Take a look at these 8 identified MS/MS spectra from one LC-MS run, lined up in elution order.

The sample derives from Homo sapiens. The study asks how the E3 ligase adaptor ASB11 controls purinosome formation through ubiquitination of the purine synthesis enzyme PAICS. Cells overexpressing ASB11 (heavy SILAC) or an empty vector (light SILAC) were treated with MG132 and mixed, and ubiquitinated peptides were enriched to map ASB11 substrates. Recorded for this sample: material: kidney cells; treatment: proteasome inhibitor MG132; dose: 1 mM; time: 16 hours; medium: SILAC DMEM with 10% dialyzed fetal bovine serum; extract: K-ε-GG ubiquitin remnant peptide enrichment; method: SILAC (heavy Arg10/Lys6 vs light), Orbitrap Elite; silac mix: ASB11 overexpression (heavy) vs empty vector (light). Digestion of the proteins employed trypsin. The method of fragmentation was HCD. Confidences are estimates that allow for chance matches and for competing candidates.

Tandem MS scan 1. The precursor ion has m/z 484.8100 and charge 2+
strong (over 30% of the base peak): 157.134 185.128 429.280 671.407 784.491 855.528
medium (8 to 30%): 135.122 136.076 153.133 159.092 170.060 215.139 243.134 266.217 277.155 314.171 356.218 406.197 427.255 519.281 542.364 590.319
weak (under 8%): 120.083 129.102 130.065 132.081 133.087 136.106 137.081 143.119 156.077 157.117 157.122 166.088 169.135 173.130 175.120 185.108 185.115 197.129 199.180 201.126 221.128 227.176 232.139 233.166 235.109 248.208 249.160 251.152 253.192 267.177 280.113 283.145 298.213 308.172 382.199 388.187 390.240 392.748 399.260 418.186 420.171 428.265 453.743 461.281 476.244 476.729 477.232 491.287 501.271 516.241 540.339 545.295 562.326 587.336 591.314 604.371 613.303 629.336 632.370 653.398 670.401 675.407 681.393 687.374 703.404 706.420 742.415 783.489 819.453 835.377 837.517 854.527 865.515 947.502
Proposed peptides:
- IAIEIYLK[+6.0201], confident
Formula: C41[13C]6H79N9O12
Calculated mass: 967.6049 Da
Interpreted peaks:
- y1-H2O, 135.122
- Imm-Y, 136.076
- y1-NH3, 136.106
- Imm-Y isotope, 137.081
- y1, 153.133
- a2, 157.134
- b2, 185.128
- internal IE-CO, 215.139
- internal IE, 243.134
- y2-H2O, 248.208
- internal IY-CO, 249.160
- y2, 266.217
- internal IY, 277.155
- b3, 298.213
- internal AIE, 314.171
- internal IEI, 356.218
- internal EIY-H2O, 388.187
- internal IYL, 390.240
- y6++, 392.748
- a4, 399.260
- internal EIY, 406.197
- b4, 427.255
- y7++, 428.265
- y3, 429.280
- internal IEIY, 519.281
- b5, 540.339
- y4, 542.364
- y5-H2O, 653.398
- y5, 671.407
- a6, 675.407
- b6, 703.404
- y6, 784.491
- y7-H2O, 837.517
- y7, 855.528

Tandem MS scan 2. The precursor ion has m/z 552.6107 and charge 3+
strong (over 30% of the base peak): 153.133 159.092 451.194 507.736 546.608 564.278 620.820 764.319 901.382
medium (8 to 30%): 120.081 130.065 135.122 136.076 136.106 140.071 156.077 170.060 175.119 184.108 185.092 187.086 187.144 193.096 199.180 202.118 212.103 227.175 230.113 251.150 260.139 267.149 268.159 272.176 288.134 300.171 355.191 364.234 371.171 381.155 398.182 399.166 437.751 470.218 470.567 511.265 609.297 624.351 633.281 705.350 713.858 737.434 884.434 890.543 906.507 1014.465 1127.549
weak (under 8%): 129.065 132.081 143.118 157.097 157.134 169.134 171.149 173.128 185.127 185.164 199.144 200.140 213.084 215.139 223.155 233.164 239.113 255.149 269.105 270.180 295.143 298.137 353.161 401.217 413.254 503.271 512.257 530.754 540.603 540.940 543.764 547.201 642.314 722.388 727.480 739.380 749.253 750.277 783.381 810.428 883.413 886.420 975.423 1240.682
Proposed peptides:
- QTWLLLHMYDSDK[+6.0201], confident
Formula: C69[13C]6H112N18O22S
Calculated mass: 1654.8121 Da
Interpreted peaks:
- y1-H2O, 135.122
- Imm-Y, 136.076
- y1-NH3, 136.106
- y1, 153.133
- Imm-W, 159.092
- internal LL-CO, 199.180
- a2, 202.118
- b2-H2O, 212.103
- b2-NH3, 213.084
- internal LH-CO, 223.155
- internal LL, 227.175
- b2, 230.113
- internal LH, 251.150
- internal TW-CO, 260.139
- y2, 268.159
- internal HM, 269.105
- internal WL-CO, 272.176
- internal TW, 288.134
- internal WL, 300.171
- y3, 355.191
- internal LLH, 364.234
- b3-H2O, 398.182
- b3-NH3, 399.166
- internal TWL, 401.217
- internal WLL, 413.254
- b7-H2O++, 437.751
- y7++, 451.194
- y4, 470.218
- b8-H2O++, 503.271
- y8++, 507.736
- b4-H2O, 511.265
- precursor-H2O+++, 546.608
- internal HMYD, 547.201
- y9++, 564.278
- y10++, 620.820
- b5-H2O, 624.351
- y5, 633.281
- b10-H2O++, 642.314
- y11-NH3++, 705.350
- y11++, 713.858
- b6-H2O, 737.434
- y6, 764.319
- y7, 901.382
- y8, 1014.465
- y9, 1127.549

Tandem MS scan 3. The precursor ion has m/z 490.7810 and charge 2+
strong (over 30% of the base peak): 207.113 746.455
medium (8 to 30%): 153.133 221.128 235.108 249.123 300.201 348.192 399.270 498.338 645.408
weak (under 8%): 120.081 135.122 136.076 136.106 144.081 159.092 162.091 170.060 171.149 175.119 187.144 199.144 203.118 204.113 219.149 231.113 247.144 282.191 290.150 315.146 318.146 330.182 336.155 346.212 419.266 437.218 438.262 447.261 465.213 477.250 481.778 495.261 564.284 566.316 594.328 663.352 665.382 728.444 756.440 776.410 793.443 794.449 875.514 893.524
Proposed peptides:
- SFTFVVFK[+6.0201], confident
Formula: C44[13C]6H71N9O11
Calculated mass: 979.5474 Da
Interpreted peaks:
- Imm-F, 120.081
- y1-H2O, 135.122
- y1-NH3, 136.106
- y1, 153.133
- internal VV-CO, 171.149
- internal VV, 199.144
- a2, 207.113
- internal FV-CO, 219.149
- internal FT-CO, 221.128
- internal FT-H2O, 231.113
- b2, 235.108
- internal FV, 247.144
- internal FT, 249.123
- y2-H2O, 282.191
- y2, 300.201
- b3-H2O, 318.146
- internal TFV-H2O, 330.182
- b3, 336.155
- internal FVV, 346.212
- internal TFV, 348.192
- y3, 399.270
- y7-H2O++, 438.262
- y7++, 447.261
- b4-H2O, 465.213
- precursor-H2O++, 481.778
- internal FTFV, 495.261
- y4, 498.338
- b5-H2O, 564.284
- y5, 645.408
- b6-H2O, 663.352
- y6-H2O, 728.444
- y6, 746.455
- y7-H2O, 875.514
- y7, 893.524

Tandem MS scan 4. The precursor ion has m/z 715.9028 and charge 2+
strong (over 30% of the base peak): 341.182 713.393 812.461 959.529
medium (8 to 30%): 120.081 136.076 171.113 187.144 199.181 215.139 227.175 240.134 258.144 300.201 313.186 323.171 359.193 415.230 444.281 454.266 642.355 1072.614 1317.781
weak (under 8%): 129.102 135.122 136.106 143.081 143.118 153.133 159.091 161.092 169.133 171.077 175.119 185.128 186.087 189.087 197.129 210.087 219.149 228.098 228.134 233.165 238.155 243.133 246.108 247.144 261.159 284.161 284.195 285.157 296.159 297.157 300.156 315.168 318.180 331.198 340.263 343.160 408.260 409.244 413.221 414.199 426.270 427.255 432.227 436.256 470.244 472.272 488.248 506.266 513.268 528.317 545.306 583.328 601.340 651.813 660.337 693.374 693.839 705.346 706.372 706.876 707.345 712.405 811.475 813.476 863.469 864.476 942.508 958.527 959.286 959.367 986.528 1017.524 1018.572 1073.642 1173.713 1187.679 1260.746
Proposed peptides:
- LGSTIFVANLDFK[+6.0201], confident
Formula: C61[13C]6H105N15O19
Calculated mass: 1429.7912 Da
Interpreted peaks:
- Imm-F, 120.081
- y1-H2O, 135.122
- y1-NH3, 136.106
- a2, 143.118
- y1, 153.133
- internal ST-CO, 161.092
- internal ST-H2O, 171.077
- b2, 171.113
- internal AN, 186.087
- internal TI-CO, 187.144
- internal ST, 189.087
- internal TI-H2O, 197.129
- internal TI, 215.139
- internal FV-CO, 219.149
- internal GST-H2O, 228.098
- internal NL, 228.134
- internal IF-CO, 233.165
- b3-H2O, 240.134
- internal GST, 246.108
- internal FV, 247.144
- b3, 258.144
- internal IF, 261.159
- internal VAN, 285.157
- y2, 300.201
- internal FVA, 318.180
- a4, 331.198
- b4-H2O, 341.182
- internal NLD, 343.160
- b4, 359.193
- internal ANLD, 414.199
- y3, 415.230
- internal FVAN, 432.227
- a5, 444.281
- b5-H2O, 454.266
- b5, 472.272
- y4, 528.317
- b6-H2O, 601.340
- y5, 642.355
- y6, 713.393
- y7, 812.461
- y7 isotope, 813.476
- y8-NH3, 942.508
- y8, 959.529
- y9, 1072.614

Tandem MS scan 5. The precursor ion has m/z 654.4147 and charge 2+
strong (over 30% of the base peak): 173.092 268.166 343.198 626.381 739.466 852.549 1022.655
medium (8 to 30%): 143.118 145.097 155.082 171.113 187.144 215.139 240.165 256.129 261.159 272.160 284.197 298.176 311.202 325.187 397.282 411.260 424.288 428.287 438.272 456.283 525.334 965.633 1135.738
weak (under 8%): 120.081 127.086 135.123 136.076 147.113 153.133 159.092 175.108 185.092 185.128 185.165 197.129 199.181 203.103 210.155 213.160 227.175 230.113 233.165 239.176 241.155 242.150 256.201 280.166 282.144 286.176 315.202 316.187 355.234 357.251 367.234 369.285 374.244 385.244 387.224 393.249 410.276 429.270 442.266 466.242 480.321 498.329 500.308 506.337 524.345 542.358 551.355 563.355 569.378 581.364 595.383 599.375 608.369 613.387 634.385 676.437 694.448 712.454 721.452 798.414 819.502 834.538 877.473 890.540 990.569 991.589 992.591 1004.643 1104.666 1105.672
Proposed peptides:
- ATIGILITTIASK[+6.0201], confident
Formula: C53[13C]6H108N14O18
Calculated mass: 1306.8167 Da
Interpreted peaks:
- y1-H2O, 135.123
- internal IG-CO, 143.118
- a2, 145.097
- y1, 153.133
- b2-H2O, 155.082
- internal IG, 171.113
- b2, 173.092
- internal TT-CO, 175.108
- internal TT-H2O, 185.092
- internal IA, 185.128
- internal TI-CO, 187.144
- internal TI-H2O, 197.129
- internal IL-CO, 199.181
- internal TT, 203.103
- internal TI, 215.139
- internal IL, 227.175
- y2, 240.165
- b3-H2O, 268.166
- internal TIG, 272.160
- internal IGI, 284.197
- b3, 286.176
- internal ITT-H2O, 298.176
- y3, 311.202
- a4, 315.202
- internal ITT, 316.187
- b4-H2O, 325.187
- b4, 343.198
- internal TIGI, 385.244
- internal TTIA, 387.224
- internal IGIL, 397.282
- y4, 424.288
- a5, 428.287
- internal LITT, 429.270
- b5-H2O, 438.272
- b5, 456.283
- y5, 525.334
- b6-H2O, 551.355
- y6-H2O, 608.369
- y6, 626.381
- y7-H2O, 721.452
- y7, 739.466
- y8-H2O, 834.538
- y8, 852.549
- y9, 965.633
- y10-H2O, 1004.643
- y10, 1022.655
- y11, 1135.738

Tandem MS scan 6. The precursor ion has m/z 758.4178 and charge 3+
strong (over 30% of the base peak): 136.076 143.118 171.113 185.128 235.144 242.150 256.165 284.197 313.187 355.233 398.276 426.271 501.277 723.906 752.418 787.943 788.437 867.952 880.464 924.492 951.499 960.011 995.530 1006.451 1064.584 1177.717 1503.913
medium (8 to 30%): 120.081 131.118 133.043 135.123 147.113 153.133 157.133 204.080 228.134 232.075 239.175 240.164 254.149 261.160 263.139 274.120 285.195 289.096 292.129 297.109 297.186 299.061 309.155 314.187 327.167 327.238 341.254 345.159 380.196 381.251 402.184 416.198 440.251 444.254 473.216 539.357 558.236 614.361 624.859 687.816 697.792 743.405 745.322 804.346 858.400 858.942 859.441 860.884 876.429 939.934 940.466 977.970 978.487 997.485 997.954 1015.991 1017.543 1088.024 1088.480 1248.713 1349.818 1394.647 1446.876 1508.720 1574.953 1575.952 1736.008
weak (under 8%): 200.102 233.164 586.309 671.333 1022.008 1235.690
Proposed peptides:
- GLIAAIC[+57.0215]AGPTALLAHEIGFGSK[+6.0201], confident
Formula: C96[13C]6H167N27O29S
Calculated mass: 2272.2345 Da
Interpreted peaks:
- Imm-F, 120.081
- Imm-C(cam), 133.043
- y1-H2O, 135.123
- a2, 143.118
- y1, 153.133
- internal IA-CO, 157.133
- b2, 171.113
- internal IA, 185.128
- internal C[+57.0215]A-CO, 204.080
- internal C[+57.0215]A, 232.075
- y2, 240.164
- internal IAA, 256.165
- internal IC[+57.0215], 274.120
- b3, 284.197
- b3 isotope, 285.195
- internal C[+57.0215]AG, 289.096
- internal FGS, 292.129
- y3, 297.186
- internal AGPT, 327.167
- a4, 327.238
- internal AIC[+57.0215], 345.159
- b4, 355.233
- internal HEI, 380.196
- a5, 398.276
- internal IC[+57.0215]AG, 402.184
- internal AAIC[+57.0215], 416.198
- b5, 426.271
- y4, 444.254
- y5, 501.277
- b6, 539.357
- y6, 614.361
- y12++, 624.859
- y14++, 723.906
- y7, 743.405
- y15++, 752.418
- y16++, 787.943
- y16++ isotope, 788.437
- y17-H2O++, 858.942
- y17-NH3++, 859.441
- y17++, 867.952
- y8, 880.464
- b10, 924.492
- y9, 951.499
- y19++, 960.011
- y20++, 995.530
- b21++, 1017.543
- y10, 1064.584
- y12, 1248.713

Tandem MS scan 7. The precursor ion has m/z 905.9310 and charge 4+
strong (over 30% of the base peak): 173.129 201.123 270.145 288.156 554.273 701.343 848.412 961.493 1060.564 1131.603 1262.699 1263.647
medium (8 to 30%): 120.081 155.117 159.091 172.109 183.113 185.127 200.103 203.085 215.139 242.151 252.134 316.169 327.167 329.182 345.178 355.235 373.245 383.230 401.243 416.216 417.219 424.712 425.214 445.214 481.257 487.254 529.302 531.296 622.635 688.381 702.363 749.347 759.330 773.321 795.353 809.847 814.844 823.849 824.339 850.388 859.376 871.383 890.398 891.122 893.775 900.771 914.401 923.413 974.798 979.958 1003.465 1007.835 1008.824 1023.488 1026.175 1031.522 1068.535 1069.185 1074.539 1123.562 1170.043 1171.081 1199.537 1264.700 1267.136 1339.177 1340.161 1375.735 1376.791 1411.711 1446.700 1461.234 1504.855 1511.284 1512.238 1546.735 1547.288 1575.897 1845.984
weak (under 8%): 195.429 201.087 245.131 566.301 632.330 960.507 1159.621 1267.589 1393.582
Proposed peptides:
- ISSIQATTAAGSGHPTSC[+57.0215]C[+57.0215]SAAEIMAVLFFHTMR[+10.0083], confident
Formula: C147[13C]6H244N40[15N]4O49S4
Calculated mass: 3619.6919 Da
Interpreted peaks:
- Imm-F, 120.081
- a2, 173.129
- b2-H2O, 183.113
- y1, 185.127
- y3-H2O++, 200.103
- internal AE, 201.087
- b2, 201.123
- internal MA, 203.085
- internal IQ, 242.151
- internal IM, 245.131
- b3-H2O, 270.145
- b3, 288.156
- y2, 316.169
- internal SIQ, 329.182
- internal ATTA, 345.178
- a4, 373.245
- b4-H2O, 383.230
- b4, 401.243
- internal SSIQ, 416.216
- y3, 417.219
- y6++, 424.712
- internal AEIM, 445.214
- y7++, 481.257
- b5, 529.302
- y4, 554.273
- y9++, 566.301
- y11++, 688.381
- y5, 701.343
- y6, 848.412
- y7, 961.493
- y8, 1060.564
- y9, 1131.603
- y20++, 1170.043
- y11, 1375.735
- y29++, 1546.735

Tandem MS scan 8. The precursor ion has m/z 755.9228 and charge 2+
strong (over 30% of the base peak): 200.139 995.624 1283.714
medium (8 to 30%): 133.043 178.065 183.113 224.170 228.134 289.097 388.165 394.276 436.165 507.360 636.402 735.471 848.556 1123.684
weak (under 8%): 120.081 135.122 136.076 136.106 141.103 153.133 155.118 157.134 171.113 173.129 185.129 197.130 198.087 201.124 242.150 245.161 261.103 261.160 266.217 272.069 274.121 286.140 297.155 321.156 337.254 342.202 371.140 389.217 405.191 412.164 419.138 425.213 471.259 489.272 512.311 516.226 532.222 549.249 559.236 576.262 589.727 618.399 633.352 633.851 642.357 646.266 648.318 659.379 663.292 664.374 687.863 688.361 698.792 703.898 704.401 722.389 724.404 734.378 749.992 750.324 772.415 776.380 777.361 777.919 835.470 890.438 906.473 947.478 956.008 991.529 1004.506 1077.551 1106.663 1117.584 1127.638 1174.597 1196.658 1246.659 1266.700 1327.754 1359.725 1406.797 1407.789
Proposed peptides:
- NIC[+57.0215]QFLVEIGLAK[+6.0201], confident
Formula: C62[13C]6H113N17O19S
Calculated mass: 1509.8321 Da
Interpreted peaks:
- Imm-F, 120.081
- Imm-C(cam), 133.043
- y1-H2O, 135.122
- y1-NH3, 136.106
- y1, 153.133
- internal LA-CO, 157.134
- internal IG, 171.113
- internal LA, 185.129
- a2, 200.139
- y2, 224.170
- b2, 228.134
- internal GLA, 242.150
- internal C[+57.0215]Q-CO, 261.103
- internal FL, 261.160
- internal IC[+57.0215], 274.121
- internal C[+57.0215]Q, 289.097
- y3, 337.254
- internal LVE, 342.202
- b3-NH3, 371.140
- b3, 388.165
- internal QFL, 389.217
- y4, 394.276
- internal C[+57.0215]QF, 436.165
- internal FLVE, 489.272
- y5, 507.360
- b4, 516.226
- internal IC[+57.0215]QF, 549.249
- y11-H2O++, 633.352
- y11-NH3++, 633.851
- y6, 636.402
- y11++, 642.357
- b5-NH3, 646.266
- b5, 663.292
- y7, 735.471
- b6, 776.380
- y8, 848.556
- y9, 995.624
- y10-NH3, 1106.663
- y10, 1123.684
- b10, 1174.597
- y11, 1283.714